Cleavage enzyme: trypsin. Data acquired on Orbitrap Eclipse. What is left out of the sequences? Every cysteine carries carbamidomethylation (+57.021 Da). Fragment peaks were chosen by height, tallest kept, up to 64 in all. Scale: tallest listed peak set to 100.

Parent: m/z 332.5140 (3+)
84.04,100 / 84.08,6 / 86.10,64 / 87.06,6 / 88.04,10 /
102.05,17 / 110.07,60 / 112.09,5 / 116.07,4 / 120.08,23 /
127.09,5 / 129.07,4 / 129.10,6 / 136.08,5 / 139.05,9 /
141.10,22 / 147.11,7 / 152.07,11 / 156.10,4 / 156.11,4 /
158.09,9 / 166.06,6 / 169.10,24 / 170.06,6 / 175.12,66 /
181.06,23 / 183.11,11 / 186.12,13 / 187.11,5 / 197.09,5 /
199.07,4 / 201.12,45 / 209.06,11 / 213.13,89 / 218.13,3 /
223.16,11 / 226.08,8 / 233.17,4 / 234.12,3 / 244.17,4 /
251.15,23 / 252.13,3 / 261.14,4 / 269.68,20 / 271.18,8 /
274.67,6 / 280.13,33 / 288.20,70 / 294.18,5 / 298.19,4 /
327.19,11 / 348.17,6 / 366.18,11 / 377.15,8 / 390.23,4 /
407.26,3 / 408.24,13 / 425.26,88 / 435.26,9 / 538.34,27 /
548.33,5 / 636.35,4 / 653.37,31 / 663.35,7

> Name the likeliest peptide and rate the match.
ENVDIHLR (0.99)

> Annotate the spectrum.
- 84.04: imm(E-H2O)
- 86.10: imm(L/I)
- 87.06: imm(N)
- 88.04: imm(D)
- 102.05: a1
- 110.07: imm(H)
- 112.09: imm(R-NH3)
- 158.09: y1-NH3
- 175.12: y1
- 213.13: y3^2+
- 223.16: internal IH-CO
- 226.08: b2-H2O
- 251.15: internal IH
- 269.68: y4^2+
- 271.18: y2-NH3
- 288.20: y2
- 327.19: y5^2+
- 366.18: internal DIH
- 408.24: y3-NH3
- 425.26: y3
- 538.34: y4
- 636.35: y5-NH3
- 653.37: y5